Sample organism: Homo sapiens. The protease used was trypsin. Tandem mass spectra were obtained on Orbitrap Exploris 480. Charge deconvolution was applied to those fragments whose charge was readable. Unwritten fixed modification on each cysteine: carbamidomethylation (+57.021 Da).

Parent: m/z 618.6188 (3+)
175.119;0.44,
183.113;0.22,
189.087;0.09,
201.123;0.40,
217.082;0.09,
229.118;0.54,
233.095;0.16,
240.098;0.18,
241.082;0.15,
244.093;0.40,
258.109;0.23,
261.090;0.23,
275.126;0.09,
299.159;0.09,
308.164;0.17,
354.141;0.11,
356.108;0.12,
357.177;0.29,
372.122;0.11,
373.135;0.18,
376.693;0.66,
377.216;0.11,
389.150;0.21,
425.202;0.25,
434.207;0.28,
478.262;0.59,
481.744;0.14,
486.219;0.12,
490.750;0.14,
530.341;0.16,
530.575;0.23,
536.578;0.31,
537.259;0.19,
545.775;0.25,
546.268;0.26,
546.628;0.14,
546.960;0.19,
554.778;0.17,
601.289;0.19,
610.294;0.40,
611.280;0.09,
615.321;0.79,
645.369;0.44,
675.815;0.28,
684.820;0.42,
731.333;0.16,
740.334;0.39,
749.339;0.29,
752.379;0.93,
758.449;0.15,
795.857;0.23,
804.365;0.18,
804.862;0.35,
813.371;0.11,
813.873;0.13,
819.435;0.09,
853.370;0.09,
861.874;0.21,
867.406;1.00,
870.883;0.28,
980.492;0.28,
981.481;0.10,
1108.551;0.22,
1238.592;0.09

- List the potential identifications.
  LDQEMEQLN(deam)HHTTTR
Estimated probability: 99%

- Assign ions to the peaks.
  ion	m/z
y1	175.119
a2	201.123
b2	229.118
EM-CO internal	233.095
QE-H2O internal	240.098
DQ internal	244.093
QE internal	258.109
EM internal	261.090
HH internal	275.126
y5-H2O(2+)	299.159
y5(2+)	308.164
b3	357.177
DQE internal	373.135
y6(2+)	376.693
y3	377.216
QEM internal	389.150
y7-H2O(2+)	425.202
y7(2+)	434.207
y4	478.262
y8-H2O(2+)	481.744
b4	486.219
y8(2+)	490.750
y9-H2O(2+)	545.775
y9-NH3(2+)	546.268
y9(2+)	554.778
y10-H2O(2+)	610.294
y5	615.321
y11-H2O(2+)	675.815
y11(2+)	684.820
y12-H2O(2+)	740.334
y12(2+)	749.339
y6	752.379
y13-H2O(2+)	804.365
y13-NH3(2+)	804.862
y13(2+)	813.371
y13(2+) M+1	813.873
y14-H2O(2+)	861.874
y7	867.406
y14(2+)	870.883
y8	980.492
y9	1108.551

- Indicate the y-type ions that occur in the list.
  y1, y3, y4, y5, y6, y7, y8, y9, y11, y12, y13 and y14.

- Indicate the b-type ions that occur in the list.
  b2, b3 and b4.